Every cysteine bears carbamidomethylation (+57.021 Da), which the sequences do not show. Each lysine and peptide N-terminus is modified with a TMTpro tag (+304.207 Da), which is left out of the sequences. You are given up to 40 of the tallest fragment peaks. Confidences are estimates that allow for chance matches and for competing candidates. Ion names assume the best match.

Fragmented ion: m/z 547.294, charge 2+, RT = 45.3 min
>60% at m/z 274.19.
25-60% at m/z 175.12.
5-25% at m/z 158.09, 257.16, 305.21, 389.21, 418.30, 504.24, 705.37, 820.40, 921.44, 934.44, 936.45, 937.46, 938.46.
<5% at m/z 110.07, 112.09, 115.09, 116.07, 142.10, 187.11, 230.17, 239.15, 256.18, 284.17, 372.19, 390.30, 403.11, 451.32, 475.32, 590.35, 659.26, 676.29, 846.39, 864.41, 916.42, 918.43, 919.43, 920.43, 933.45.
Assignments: 175.12: y1+, 274.19: y2+, 389.21: y3+, 504.24: y4+, 676.29: y6+, 418.30: b1+, 475.32: b2+, 590.35: b3+, 705.37: b4+, 820.40: b5+, 158.09: y1-NH3+, 256.18: y2-H2O+, 257.16: y2-NH3+, 372.19: y3-NH3+, 659.26: y6-NH3+, 390.30: a1+, 403.11: internal GDDD, 112.09: imm(R-NH3), 305.21: whole tag
Match: LGDDDVR
Confidence: confident, 99%
Also possible: none
Mods: only the fixed ones
Bonds covered: 6 of 6
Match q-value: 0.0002
Protein match: Caprin-1 (Caprin1, Q60865)
Protein positions: 157-163
Order not fixed by the main ion series: none

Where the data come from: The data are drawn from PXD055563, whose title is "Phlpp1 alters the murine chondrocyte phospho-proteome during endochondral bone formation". The sample was sourced from Mus musculus. Experimental condition: material: chondrocytes; extract: total protein (unenriched); fraction: 12. The proteins underwent trypsin digestion. Run on Orbitrap Fusion Lumos.